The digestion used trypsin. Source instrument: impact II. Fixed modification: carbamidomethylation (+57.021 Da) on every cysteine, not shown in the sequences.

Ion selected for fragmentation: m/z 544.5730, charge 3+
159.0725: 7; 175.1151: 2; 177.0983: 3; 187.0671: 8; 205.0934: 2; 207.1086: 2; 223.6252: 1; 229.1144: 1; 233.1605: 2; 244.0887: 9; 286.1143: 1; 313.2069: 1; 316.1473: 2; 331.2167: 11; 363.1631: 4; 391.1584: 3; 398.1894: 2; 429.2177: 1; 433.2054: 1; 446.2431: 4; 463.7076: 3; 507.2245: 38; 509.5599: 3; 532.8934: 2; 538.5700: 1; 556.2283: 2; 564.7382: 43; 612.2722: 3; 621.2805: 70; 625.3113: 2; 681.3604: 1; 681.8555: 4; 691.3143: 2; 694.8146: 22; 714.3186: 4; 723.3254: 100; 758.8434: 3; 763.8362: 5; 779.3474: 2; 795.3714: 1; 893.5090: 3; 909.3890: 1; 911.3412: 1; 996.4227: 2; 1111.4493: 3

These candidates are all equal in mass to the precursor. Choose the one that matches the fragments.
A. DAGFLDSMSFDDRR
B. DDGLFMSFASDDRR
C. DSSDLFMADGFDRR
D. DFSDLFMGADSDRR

Choice A, DAGFLDSMSFDDRR. Counting the matched b and y ions gives 14 for A, 4 for B, 4 for C and 4 for D.

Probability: 99%
Matched peaks: y2 at 331.2167, y3 at 446.2431, y3(2+) at 223.6252, y6 at 795.3714, y6(2+) at 398.1894, y7(2+) at 463.7076, y8(2+) at 507.2245, y9(2+) at 564.7382, y10(2+) at 621.2805, y11(2+) at 694.8146, y12(2+) at 723.3254, y13(2+) at 758.8434, b3 at 244.0887, b4 at 391.1584, y2-H2O at 313.2069, y3-NH3 at 429.2177, y5-NH3 at 691.3143, y7-NH3 at 909.3890, y8-NH3 at 996.4227, y9-NH3 at 1111.4493, y9-NH3(2+) at 556.2283, y10-H2O(2+) at 612.2722, y12-H2O(2+) at 714.3186, a4 at 363.1631, precursor-H2O(3+) at 538.5700, internal-LDS at 316.1473, internal-GFLD at 433.2054